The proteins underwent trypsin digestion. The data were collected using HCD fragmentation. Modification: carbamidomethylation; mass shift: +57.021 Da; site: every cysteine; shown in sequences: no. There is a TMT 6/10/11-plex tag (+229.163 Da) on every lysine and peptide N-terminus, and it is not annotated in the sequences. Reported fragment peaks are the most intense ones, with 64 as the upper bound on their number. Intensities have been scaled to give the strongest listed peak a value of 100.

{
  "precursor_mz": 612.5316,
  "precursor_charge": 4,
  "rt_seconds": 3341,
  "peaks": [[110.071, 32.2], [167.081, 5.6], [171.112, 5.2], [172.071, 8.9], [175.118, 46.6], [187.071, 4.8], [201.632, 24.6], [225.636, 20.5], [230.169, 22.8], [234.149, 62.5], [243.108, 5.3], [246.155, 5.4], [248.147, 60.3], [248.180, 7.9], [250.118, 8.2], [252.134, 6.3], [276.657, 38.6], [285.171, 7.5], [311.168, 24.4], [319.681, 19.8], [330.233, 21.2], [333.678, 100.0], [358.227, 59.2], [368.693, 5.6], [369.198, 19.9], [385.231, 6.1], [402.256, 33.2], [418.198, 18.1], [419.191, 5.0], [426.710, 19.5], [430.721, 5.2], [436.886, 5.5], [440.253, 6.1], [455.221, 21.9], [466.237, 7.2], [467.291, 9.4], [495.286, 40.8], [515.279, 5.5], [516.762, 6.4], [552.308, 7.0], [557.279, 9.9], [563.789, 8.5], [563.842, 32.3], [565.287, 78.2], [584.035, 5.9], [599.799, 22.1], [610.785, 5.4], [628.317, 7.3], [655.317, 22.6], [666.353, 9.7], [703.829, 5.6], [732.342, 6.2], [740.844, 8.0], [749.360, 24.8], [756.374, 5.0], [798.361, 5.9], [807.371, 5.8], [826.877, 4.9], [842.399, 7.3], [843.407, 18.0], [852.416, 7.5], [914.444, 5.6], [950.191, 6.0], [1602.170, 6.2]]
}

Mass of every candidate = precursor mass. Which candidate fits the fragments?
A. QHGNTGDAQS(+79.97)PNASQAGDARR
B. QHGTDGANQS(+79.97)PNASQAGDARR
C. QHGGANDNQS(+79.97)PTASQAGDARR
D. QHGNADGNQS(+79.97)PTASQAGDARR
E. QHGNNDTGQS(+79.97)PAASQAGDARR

QHGNADGNQS(+79.97)PTASQAGDARR, candidate D. Matched b and y fragment ions: 12 for A, 10 for B, 13 for C, 18 for D and 12 for E.

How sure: firm
Fragment annotation: 110.07 (immonium H), 172.07 (internal GN), 175.12 (y1), 187.07 (internal AD), 201.63 (y3++), 230.17 (intact tag), 243.11 (internal NQ), 248.15 (b2++), 276.66 (b3++), 330.23 (a1), 333.68 (b4++), 358.23 (b1), 369.20 (b5++), 385.23 (y3-NH3), 402.26 (y3), 418.20 (b6-NH3++), 426.71 (b6++), 430.72 (y8++), 455.22 (b7++), 466.24 (y9++), 467.29 (a2), 495.29 (b2), 516.76 (y10++), 552.31 (b3), 557.28 (y5-NH3), 565.29 (y11++), 599.80 (y12-H3PO4++), 610.79 (b10-H3PO4++), 628.32 (y6-NH3), 666.35 (b4), 749.36 (y15-H3PO4++), 756.37 (y7-NH3), 842.40 (y17-H3PO4++), 843.41 (y8-NH3), 852.42 (b6), 914.44 (y9-NH3)